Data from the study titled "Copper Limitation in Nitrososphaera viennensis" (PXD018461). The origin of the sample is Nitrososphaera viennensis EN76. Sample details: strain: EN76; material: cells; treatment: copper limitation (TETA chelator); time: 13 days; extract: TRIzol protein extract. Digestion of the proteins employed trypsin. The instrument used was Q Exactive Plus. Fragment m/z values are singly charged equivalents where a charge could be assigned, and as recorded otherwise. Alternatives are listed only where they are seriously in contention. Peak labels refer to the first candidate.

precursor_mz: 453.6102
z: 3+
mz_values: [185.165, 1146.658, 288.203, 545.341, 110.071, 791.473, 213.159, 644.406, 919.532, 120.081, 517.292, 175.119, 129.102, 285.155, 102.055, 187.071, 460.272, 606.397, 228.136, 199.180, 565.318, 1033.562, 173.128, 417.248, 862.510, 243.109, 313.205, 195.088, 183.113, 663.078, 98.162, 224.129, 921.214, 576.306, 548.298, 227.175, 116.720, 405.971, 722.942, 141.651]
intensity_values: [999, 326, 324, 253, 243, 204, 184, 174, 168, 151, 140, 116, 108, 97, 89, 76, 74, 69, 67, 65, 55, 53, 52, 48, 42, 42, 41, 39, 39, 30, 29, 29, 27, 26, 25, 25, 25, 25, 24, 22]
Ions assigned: {"y1 +R": 175.119, "y2 +I": 288.203, "y3 +E": 417.248, "y4 +K": 545.341, "y5 +V": 644.406, "y6 +F": 791.473, "y7 +A": 862.510, "y8 +G": 919.532, "y8 2+": 460.272, "y9 +N": 1033.562, "y9 2+": 517.292, "y10 +L": 1146.658, "b2 +VI": 213.159, "y10-NH3 2+": 565.318, "a2": 185.165, "IL-CO internal": 199.180, "IL internal": 227.175, "NGA internal": 243.109, "LNG internal": 285.155, "immonium E": 102.055, "immonium F": 120.081}
Candidates, best first:
1) VILNGAFVKEIR: very high
Mods: none
Elemental formula: C63H107N17O16
Precursor mass error: +0.4 ppm
Bonds covered: 10 of 11
From protein: Putative Sm-like ribonucleoprotein, core (Modular protein) (NVIE_022540, A0A060HMY4)
Species: Nitrososphaera viennensis